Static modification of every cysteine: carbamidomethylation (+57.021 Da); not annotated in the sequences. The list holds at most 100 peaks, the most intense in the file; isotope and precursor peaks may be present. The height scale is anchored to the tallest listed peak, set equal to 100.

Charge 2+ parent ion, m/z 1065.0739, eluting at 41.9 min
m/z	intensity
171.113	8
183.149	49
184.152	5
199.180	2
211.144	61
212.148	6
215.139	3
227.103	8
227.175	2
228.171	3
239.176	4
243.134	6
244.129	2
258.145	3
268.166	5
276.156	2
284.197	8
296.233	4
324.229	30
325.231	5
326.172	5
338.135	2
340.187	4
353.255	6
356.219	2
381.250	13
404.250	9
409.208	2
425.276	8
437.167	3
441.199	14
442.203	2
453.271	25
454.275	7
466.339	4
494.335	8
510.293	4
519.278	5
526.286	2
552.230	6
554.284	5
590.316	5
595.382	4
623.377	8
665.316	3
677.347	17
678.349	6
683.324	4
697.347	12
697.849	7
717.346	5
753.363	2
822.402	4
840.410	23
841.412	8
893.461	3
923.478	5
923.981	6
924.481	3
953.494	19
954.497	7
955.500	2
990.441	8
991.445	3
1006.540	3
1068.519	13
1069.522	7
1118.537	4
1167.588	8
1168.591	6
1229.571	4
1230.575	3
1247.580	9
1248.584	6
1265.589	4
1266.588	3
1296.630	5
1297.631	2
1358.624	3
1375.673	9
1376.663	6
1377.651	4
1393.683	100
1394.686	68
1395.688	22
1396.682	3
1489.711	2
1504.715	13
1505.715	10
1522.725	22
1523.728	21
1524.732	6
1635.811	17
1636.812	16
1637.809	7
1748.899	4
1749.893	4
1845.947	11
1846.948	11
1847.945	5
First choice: GLIPIIEPEVDIYSADKEK
Probability: 0.99
Calculated mass: 2128.1304 Da
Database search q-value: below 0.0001
Protein match: Fructose-bisphosphate aldolase class 1 (fda, A5FLD7)
Location: 173-191
Species: Flavobacterium johnsoniae
Measured neutral mass: 2128.133 Da
Ions assigned:
171.113  b2
183.149  internal IP-CO
184.152  internal IP-CO 13C
199.180  internal LI-CO
211.144  internal IP
212.148  internal IP 13C
215.139  internal IE-CO
227.103  internal EP
227.175  internal LI
243.134  internal IE
244.129  internal DK
258.145  y2-H2O
276.156  y2
284.197  b3
324.229  internal LIP
325.231  internal LIP 13C
326.172  internal PEV
340.187  internal IEP
353.255  a4
356.219  internal IIE
381.250  b4
404.250  y3
437.167  internal YSAD
441.199  internal PEVD
442.203  internal PEVD 13C
453.271  internal PIIE
454.275  internal PIIE 13C
466.339  a5
494.335  b5
519.278  y4
554.284  internal PEVDI
590.316  y5
677.347  y6
678.349  y6 13C
697.347  y12++
697.849  y12++ 13C
717.346  internal PEVDIY
822.402  y7-H2O
840.410  y7
841.412  y7 13C
923.478  y16++
923.981  y16++ 13C
924.481  y16++ 13C2
953.494  y8
954.497  y8 13C
955.500  y8 13C2
1068.519  y9
1069.522  y9 13C
1167.588  y10
1168.591  y10 13C
1296.630  y11
1297.631  y11 13C
1375.673  y12-H2O
1393.683  y12
1394.686  y12 13C
1395.688  y12 13C2
1396.682  y12 13C3
1504.715  y13-H2O
1505.715  y13-H2O 13C
1522.725  y13
1523.728  y13 13C
1524.732  y13 13C2
1635.811  y14
1636.812  y14 13C
1637.809  y14 13C2
1748.899  y15
1749.893  y15 13C
1845.947  y16
1846.948  y16 13C
1847.945  y16 13C2

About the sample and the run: Organism(s): Flavobacterium johnsoniae UW101. Sample details: strain: UW101; extract: SDS-PAGE gel bands, trypsin digest. enzyme=trypsin. Instrument of acquisition: Orbitrap Fusion Lumos.